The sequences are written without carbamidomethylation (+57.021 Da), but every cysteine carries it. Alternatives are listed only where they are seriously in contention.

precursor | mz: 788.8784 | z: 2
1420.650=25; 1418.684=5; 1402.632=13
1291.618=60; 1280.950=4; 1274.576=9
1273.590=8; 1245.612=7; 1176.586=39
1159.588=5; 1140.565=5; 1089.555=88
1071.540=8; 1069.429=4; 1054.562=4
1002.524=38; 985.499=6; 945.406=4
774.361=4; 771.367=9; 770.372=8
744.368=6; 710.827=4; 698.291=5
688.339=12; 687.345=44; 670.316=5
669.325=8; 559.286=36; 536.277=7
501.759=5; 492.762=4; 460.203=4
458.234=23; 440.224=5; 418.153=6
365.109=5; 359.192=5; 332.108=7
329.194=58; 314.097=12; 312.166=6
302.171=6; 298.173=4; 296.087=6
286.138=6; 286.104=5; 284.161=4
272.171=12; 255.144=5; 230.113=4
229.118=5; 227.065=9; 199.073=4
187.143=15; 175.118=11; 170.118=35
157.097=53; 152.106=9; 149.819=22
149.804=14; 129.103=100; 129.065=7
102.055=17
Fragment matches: y1 175.12, y2 272.17, y3 329.19, y4 458.23, y5 559.29, y6 687.35, y8 1002.52, y8²⁺ 501.76, y9 1089.56, y10 1176.59, y11 1291.62, y12 1420.65, y12²⁺ 710.83, b2 157.10, b3 286.14, b13 1402.63, y2-NH3 255.14, y3-NH3 312.17, y4-H2O 440.22, y6-H2O 669.33, y6-NH3 670.32, y7-H2O 770.37, y7-NH3 771.37, y8-NH3 985.50, y8-H2O²⁺ 492.76, y9-H2O 1071.54, y9-H2O²⁺ 536.28, y11-H2O 1273.59, y11-NH3 1274.58, a2 129.10, internal VE 229.12, internal TQ 230.11, internal SK[hydroxyisobutyryl]-H2O 284.16, internal SK[hydroxyisobutyryl] 302.17, internal EDS-H2O 314.10, internal EDS 332.11, internal TQTE 460.20, imm(E) 102.06
Best candidate: GVEDSSK[hydroxyisobutyryl]TQTEGPR
Chance of being right: 0.90
Runners-up: -
PTMs: hydroxyisobutyrylation on K7
Elemental formula: C63H105N19O28
Precursor error: +2.9 ppm
Matched intensity: 78%
Species: Mus musculus
Precursor neutral mass: 1575.742 Da

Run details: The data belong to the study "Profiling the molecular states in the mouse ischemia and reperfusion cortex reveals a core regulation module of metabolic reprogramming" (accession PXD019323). Sample source (organism): Mus musculus. The protease here was trypsin. Instrument: Q Exactive Plus, HCD.